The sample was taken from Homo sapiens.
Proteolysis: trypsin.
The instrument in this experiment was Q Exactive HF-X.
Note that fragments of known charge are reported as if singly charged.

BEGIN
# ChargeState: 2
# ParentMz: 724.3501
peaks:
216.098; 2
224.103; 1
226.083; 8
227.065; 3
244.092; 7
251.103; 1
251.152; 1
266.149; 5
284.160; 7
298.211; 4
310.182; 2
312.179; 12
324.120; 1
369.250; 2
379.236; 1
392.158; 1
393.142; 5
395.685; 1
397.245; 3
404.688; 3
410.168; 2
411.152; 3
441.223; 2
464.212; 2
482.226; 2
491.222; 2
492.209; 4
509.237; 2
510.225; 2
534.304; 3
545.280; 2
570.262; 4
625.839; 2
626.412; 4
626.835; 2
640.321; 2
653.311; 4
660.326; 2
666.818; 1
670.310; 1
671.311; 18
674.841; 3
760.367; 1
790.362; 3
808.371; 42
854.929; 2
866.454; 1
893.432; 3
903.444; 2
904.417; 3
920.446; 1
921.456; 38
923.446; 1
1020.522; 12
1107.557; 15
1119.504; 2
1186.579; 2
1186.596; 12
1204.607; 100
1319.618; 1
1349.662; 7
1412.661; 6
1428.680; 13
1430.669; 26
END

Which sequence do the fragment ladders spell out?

Precursor neutral mass is 1446.686 Da (m/z 724.3501, charge state 2+).

y series (read from the C-terminus; start 19.018, water plus a proton):
y2 312.179: +293.161 = a gap that fits H + R (order open)
y3 441.223: +129.044 = E
y4 570.262: +129.039 = E
y5 671.311: +101.049 = T
y6 808.371: +137.060 = H
y7 921.456: +113.085 = L/I
y8 1020.522: +99.066 = V
y9 1107.557: +87.035 = S
y10 1204.607: +97.050 = P
The last y ion falls 243.09 short of MH+, which corresponds to a gap that fits D + Q, or E + N, or G + W (order open)

Putting the steps together: <243.09>PSVLHTEE<293.161>. This is not a full sequence. Each L may be isoleucine.

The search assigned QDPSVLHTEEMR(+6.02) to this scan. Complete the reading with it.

- QD: calculated 243.086, observed 243.09
- MR(+6.02): calculated 293.162, observed 293.161
The whole peptide comes to 1446.687 Da, against 1446.686 measured.

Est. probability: 0.99
Peak labels:
312.18: y2
441.22: y3
570.26: y4
671.31: y5
808.37: y6
404.69: y6++
921.46: y7
1020.52: y8
1107.56: y9
1204.61: y10
660.33: y11++
244.09: b2
790.36: y6-H2O
395.69: y6-H2O++
903.44: y7-H2O
545.28: y9-H2O++
1186.60: y10-H2O
226.08: b2-H2O
227.07: b2-NH3
324.12: b3-NH3
410.17: b4-H2O
411.15: b4-NH3
509.24: b5-H2O
760.37: b7-NH3
1119.50: b10-NH3
216.10: a2
251.15: internal LH
266.15: internal PSV-H2O
284.16: internal PSV
397.25: internal PSVL
534.30: internal PSVLH